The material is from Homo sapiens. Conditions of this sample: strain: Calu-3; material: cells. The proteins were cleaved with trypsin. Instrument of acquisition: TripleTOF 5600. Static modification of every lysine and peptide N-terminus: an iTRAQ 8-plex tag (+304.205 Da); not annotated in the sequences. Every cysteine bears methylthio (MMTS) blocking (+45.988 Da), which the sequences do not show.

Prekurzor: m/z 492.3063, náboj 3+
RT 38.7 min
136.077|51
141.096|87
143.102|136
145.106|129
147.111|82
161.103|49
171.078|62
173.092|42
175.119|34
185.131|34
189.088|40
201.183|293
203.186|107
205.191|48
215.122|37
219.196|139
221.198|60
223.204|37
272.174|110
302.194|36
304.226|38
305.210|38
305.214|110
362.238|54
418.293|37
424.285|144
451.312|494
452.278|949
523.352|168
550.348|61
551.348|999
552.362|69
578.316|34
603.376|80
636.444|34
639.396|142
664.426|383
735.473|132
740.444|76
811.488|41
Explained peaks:
m/z 451.312: y1 +K
m/z 552.362: y2 +T
m/z 639.396: y3 +S
m/z 740.444: y4 +T
m/z 811.488: y5 +A
m/z 452.278: b1 +F
m/z 551.348: b2 +V
m/z 664.426: b3 +I
m/z 735.473: b4 +A
m/z 424.285: a1
m/z 523.352: a2
m/z 636.444: a3
m/z 173.092: int AT
m/z 189.088: int TS
m/z 305.210: whole tag
Possible sequences: {"FVIATSTK": "secure"}
Modified residues: only the fixed ones | Precursor error: -3.1 ppm | Matched intensity: 66% | Backbone bonds with an ion: 7 of 7 | Protein: Large ribosomal subunit protein eL6 (RPL6, Q02878) | Location: 193-200 | Protein's organism: Homo sapiens | Neutral mass: 1473.897 Da | Order not fixed by the main ion series: none